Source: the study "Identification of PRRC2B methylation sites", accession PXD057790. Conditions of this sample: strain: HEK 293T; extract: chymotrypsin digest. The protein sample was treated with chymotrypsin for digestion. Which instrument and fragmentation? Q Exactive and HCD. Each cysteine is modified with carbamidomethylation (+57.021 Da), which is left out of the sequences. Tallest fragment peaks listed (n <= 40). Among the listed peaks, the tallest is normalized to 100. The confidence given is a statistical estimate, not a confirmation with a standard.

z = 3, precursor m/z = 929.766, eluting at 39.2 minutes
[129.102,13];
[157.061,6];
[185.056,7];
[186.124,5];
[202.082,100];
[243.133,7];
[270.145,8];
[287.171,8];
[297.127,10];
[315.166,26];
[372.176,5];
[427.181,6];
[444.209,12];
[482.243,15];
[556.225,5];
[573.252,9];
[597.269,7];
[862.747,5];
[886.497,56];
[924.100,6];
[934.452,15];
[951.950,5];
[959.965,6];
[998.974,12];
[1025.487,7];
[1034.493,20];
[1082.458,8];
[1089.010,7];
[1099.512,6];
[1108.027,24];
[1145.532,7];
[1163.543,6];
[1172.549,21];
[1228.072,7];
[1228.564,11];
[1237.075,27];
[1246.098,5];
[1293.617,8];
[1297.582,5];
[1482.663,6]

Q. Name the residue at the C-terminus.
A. Phenylalanine, symbol F.

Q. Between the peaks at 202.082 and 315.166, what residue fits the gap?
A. Taking the difference yields 113.084, in agreement with leucine or isoleucine (L/I), residue mass 113.084.

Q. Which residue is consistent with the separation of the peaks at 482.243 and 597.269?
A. The gap is 115.026, which matches aspartate (D), residue mass 115.027.

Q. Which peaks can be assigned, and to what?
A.
m/z 297.13: y2
m/z 482.24: y4
m/z 597.27: y5
m/z 1082.46: y9
m/z 1297.58: y11
m/z 1482.66: y13
m/z 934.45: y17++
m/z 998.97: y18++
m/z 1034.49: y19++
m/z 1108.03: y20++
m/z 1172.55: y21++
m/z 1237.08: y22++
m/z 1293.62: y23++
m/z 862.75: y23+++
m/z 202.08: b2
m/z 315.17: b3
m/z 444.21: b4
m/z 573.25: b5
m/z 1246.10: b23++
m/z 1025.49: y19-H2O++
m/z 1099.51: y20-NH3++
m/z 1163.54: y21-H2O++
m/z 1228.07: y22-H2O++
m/z 1228.56: y22-NH3++
m/z 185.06: b2-NH3
m/z 427.18: b4-NH3
m/z 556.23: b5-NH3
m/z 287.17: a3
m/z 924.10: precursor-NH3+++
m/z 186.12: int(GK)
m/z 243.13: int(IE)
m/z 372.18: int(IEE)

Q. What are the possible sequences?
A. SNIEEFAEGSKINASKNQQDDGKMF
Conf.: 0.99
Other possibilities: none